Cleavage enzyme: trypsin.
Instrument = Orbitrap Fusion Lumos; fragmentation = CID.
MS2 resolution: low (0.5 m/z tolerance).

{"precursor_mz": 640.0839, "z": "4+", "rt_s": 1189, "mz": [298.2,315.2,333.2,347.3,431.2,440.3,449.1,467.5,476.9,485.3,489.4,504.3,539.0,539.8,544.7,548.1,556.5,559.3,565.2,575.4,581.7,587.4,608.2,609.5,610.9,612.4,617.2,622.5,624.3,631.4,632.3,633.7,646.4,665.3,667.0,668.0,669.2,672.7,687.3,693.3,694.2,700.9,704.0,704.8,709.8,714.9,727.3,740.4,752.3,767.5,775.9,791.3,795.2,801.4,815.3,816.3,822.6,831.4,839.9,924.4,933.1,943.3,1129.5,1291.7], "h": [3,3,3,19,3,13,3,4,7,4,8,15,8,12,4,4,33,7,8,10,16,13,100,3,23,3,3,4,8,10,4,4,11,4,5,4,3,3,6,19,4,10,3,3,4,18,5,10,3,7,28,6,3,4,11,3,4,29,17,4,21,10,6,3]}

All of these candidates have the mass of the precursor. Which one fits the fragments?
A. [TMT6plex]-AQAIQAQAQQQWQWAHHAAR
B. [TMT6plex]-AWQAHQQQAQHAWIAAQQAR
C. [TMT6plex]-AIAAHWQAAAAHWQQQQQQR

C.

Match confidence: 99%
Explained peaks: 556.5 [b4], 775.9 [y13²⁺], 610.9 [b10²⁺], 933.1 [y15²⁺], 693.3 [b5], 347.3 [b5²⁺], 714.9 [b12²⁺], 839.9 [y14²⁺], 581.7 [b14³⁺], 504.3 [b7²⁺], 440.3 [b6²⁺], 539.8 [b8²⁺], 815.3 [y6], 646.4 [b11²⁺], 943.3 [y7], 575.4 [b9²⁺], 740.4 [y12²⁺], 539.0 [b13³⁺], 565.2 [y8²⁺], 559.3 [y4], 1129.5 [y8], 687.3 [y5], 485.3 [b3], 633.7 [y9²⁺], 694.2 [b5 M+1], 816.3 [y6 M+1], 1291.7 [b11], 704.8 [y11²⁺], 431.2 [y3]